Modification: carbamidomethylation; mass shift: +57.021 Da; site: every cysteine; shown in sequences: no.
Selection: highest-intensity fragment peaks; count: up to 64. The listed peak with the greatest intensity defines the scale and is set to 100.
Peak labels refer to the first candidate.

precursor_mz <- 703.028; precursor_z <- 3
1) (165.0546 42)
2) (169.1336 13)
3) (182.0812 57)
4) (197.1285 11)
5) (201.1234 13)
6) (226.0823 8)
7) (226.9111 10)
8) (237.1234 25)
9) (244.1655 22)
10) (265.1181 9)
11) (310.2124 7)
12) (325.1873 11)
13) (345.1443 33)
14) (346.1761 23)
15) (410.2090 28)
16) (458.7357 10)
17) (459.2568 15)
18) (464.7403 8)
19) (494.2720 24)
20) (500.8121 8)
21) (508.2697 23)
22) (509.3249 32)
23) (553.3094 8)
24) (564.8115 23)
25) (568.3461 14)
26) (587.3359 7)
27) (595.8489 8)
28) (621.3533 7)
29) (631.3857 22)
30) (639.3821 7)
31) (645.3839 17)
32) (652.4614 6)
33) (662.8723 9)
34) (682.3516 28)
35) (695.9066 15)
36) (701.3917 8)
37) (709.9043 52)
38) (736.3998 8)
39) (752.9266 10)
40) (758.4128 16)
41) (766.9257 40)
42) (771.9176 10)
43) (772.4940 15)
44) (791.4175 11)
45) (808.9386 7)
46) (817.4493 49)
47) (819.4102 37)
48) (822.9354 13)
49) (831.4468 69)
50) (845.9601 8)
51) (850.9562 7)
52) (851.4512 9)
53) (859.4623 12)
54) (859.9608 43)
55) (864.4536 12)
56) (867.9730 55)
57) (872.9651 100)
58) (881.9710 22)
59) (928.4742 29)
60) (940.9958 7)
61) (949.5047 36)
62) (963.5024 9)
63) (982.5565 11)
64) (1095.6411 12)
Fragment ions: y1 +Y (182.0812); y2 +Y (345.1443); b5 (652.4614); b9(2+) (500.8121); b10(2+) +W[+3.9949] (595.8489); b11(2+) +V (645.3839); b12(2+) +E (709.9043); b13(2+) +N (766.9257); b14(2+) +E (831.4468); b15(2+) +T (881.9710); b16(2+) +Y (963.5024); b6-NH3 (772.4940); b10-NH3(2+) (587.3359); b12-NH3(2+) (701.3917); b13-NH3(2+) (758.4128); b14-NH3(2+) (822.9354); b15-H2O(2+) (872.9651)
Call: LILRRHPGGW[+3.9949]VENETYY
Assignment confidence: 90%
Modified residues: oxidation to kynurenine on W10 | Theoretical neutral mass: 2106.0647 Da | Intensity explained: 36% | Backbone bonds with an ion: 9 of 16 | Order not fixed by the main ion series: L1-R5, H6-G9

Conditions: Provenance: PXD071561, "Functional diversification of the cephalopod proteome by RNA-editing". The biological material was derived from Doryteuthis pealeii. The study examines how extensive ADAR-mediated RNA editing in the squid Doryteuthis pealeii diversifies its proteome. Recoded peptides were measured by quantitative proteomics, together with acetylation, ADP-ribosylation and ubiquitin enrichments and matching abundance runs, to assess effects on protein stability, localization, modifications and activity. The enzyme used for digestion was trypsin. How were the spectra acquired? On Orbitrap Exploris 480, using HCD.